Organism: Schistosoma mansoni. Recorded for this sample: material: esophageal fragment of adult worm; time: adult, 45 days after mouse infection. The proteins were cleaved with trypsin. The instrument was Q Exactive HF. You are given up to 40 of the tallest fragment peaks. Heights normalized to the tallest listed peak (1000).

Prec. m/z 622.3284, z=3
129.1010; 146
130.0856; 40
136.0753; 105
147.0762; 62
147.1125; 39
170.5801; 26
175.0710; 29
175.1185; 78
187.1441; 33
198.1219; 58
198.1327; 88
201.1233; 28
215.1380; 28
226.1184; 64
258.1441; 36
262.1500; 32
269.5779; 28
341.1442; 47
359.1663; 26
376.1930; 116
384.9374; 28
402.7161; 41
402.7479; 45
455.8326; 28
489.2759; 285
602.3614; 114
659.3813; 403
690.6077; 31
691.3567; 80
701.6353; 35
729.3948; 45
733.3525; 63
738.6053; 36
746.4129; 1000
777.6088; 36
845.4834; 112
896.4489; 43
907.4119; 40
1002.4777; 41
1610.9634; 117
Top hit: SSPQDKYTLVSGIINSR - 99%
PTMs: none | Molecular formula: C80H133N23O28 | Monoisotopic mass: 1863.9690 Da | Measured neutral mass: 1863.963 Da | Residues the ladder does not order: P3-T8
Ion assignments: 136.0753 = immonium Y, 147.0762 = a2, 175.0710 = b2, 175.1185 = y1, 187.1441 = internal-TL-CO, 198.1219 = internal-PQ-CO, 215.1380 = internal-TL, 226.1184 = internal-PQ, 258.1441 = internal-SGI, 262.1500 = y2, 341.1442 = internal-PQD, 359.1663 = y3-NH3, 376.1930 = y3, 489.2759 = y4, 602.3614 = y5, 659.3813 = y6, 733.3525 = internal-PQDKYT, 746.4129 = y7, 845.4834 = y8, 907.4119 = b8, 1002.4777 = b9-H2O